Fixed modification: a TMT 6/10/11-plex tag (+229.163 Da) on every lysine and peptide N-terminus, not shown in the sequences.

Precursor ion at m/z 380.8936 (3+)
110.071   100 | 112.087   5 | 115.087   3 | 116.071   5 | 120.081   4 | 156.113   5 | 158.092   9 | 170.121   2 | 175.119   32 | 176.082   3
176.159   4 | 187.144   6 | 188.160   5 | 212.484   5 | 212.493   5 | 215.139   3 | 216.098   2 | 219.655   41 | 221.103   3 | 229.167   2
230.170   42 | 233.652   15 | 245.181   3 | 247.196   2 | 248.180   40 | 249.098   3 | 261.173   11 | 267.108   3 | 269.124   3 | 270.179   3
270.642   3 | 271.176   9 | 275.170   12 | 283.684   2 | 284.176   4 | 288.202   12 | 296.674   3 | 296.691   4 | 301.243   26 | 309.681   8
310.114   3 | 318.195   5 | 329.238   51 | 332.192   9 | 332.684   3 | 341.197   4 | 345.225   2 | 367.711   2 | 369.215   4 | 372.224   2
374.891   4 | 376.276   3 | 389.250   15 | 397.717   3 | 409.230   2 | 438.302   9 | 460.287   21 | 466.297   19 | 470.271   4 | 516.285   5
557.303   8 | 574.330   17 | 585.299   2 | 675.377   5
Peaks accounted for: y1 at 175.119; y2 at 288.202; y3 at 389.250; y4 at 460.287; y5 at 574.330; y6 at 675.377; b1 at 329.238; b2 at 466.297; b2 2+ at 233.652; b3 2+ at 284.176; b4 2+ at 341.197; y1-NH3 at 158.092; y2-NH3 at 271.176; y3-NH3 at 372.224; y5-NH3 at 557.303; y7-H2O 2+ at 397.717; b3-H2O 2+ at 275.170; b4-H2O 2+ at 332.192; b4-NH3 2+ at 332.684; b5-H2O 2+ at 367.711; a1 at 301.243; a2 at 438.302; p-H2O 3+ at 374.891; internal TI-CO at 187.144; internal TI at 215.139; internal TN at 216.098; Imm-H at 110.071; Imm-R-NH3 at 112.087; whole tag at 230.170
Top hit: VHTNATIR
ID confidence: confident
Alternative assignments: n/a
Mods: only the fixed ones
Chemical formula: C46[13C]4H86N15[15N]O14
Calculated mass: 1139.6614 Da
Precursor mass error: -2.1 ppm
Explained intensity: 69%
Cleavages seen: 7 of 7
Source protein: Titin (TTN, A0A5F5PKC5)
Species: Equus caballus
Measured neutral mass: 1139.659 Da
Stretches of unproven order: none

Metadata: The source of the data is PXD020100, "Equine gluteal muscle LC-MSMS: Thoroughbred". The sample was sourced from Equus caballus. The study asks which muscle proteins and pathways underlie susceptibility to recurrent exertional rhabdomyolysis in Thoroughbred racehorses. Gluteus medius biopsies from race-trained mares taken after exercise were compared between healthy controls and RER-susceptible horses (between episodes) by TMT-labelled quantitative proteomics; dantrolene-treated susceptible horses were studied by RNA-seq. The single deposited run is a merged TMT11 multiplex containing all samples. Proteins were cut into peptides with trypsin. The instrument was Q Exactive HF.